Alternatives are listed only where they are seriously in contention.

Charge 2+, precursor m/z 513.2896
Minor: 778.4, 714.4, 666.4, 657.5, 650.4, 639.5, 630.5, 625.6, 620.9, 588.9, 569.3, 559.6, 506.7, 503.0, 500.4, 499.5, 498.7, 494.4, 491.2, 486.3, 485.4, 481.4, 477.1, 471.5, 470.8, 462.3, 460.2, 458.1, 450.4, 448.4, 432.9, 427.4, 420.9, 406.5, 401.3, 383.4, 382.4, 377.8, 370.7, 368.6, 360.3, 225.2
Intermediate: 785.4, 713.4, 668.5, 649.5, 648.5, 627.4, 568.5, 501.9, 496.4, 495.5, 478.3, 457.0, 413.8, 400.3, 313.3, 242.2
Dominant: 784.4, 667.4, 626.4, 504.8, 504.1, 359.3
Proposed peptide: LQASPAVPSR (confidence 99%)
Modifications: none; Theoretical neutral mass: 1024.5665 Da; Error: -1.8 ppm; Intensity explained: 64%; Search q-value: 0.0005; Source protein: Uncharacterized protein (CGI_10004799, K1PQA1); Position in protein: 150-159; Species: Magallana gigas
Explained peaks:
* 225.2 = b2-17
* 242.2 = b2
* 313.3 = b3
* 359.3 = y3
* 360.3 = y3 iso1
* 382.4 = b4-18
* 400.3 = b4
* 401.3 = b4 iso1
* 457.0 = y9^2
* 504.1 = precursor-18^2
* 568.5 = b6
* 569.3 = b6 iso1
* 626.4 = y6
* 627.4 = y6 iso1
* 667.4 = b7
* 668.5 = b7 iso1
* 713.4 = y7
* 714.4 = y7 iso1
* 784.4 = y8
* 785.4 = y8 iso1

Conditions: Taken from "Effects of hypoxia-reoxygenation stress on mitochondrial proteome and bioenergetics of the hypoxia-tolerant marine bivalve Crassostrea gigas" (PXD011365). Organism(s): Magallana gigas. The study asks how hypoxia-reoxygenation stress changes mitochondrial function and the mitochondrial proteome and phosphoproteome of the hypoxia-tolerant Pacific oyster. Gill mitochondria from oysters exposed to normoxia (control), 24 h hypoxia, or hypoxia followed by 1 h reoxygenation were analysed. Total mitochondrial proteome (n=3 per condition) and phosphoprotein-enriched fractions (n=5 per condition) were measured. Recorded for this sample: material: gill mitochondria; extract: phosphoprotein-enriched mitochondrial proteins. Enzymatic digestion was performed using trypsin. Fragments were measured at unit resolution, so match them within 0.5 m/z.